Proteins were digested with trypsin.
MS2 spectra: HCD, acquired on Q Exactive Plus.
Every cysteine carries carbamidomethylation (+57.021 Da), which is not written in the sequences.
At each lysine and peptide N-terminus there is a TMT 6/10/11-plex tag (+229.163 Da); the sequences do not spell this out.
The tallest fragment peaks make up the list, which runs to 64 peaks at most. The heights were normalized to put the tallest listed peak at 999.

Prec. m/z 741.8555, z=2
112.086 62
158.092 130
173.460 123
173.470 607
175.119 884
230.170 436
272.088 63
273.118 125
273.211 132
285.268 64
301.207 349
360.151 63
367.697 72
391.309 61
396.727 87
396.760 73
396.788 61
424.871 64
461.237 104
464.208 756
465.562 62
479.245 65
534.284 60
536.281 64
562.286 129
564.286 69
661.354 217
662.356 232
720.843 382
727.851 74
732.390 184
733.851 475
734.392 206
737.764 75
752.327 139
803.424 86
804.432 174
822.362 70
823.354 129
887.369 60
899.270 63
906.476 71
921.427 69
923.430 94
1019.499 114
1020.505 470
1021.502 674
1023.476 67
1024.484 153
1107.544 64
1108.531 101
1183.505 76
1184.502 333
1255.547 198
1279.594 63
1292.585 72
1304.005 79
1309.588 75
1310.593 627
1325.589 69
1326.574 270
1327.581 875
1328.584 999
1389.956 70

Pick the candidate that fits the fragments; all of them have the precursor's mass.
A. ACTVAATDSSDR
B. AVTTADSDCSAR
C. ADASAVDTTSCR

Choice A, ACTVAATDSSDR.

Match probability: 0.99
What each peak is: {"y1": 175.119, "y4": 464.208, "cleaved tag": 230.170, "b1": 301.207, "b4": 661.354, "b5": 732.390, "a1": 273.211, "y1-NH3": 158.092, "b3": 562.286, "y2-NH3": 273.118, "b8": 1019.499, "b2": 461.237, "b6": 803.424, "y8": 822.362, "y9": 921.427, "y3-NH3": 360.151, "immonium R-NH3": 112.086, "a3": 534.284}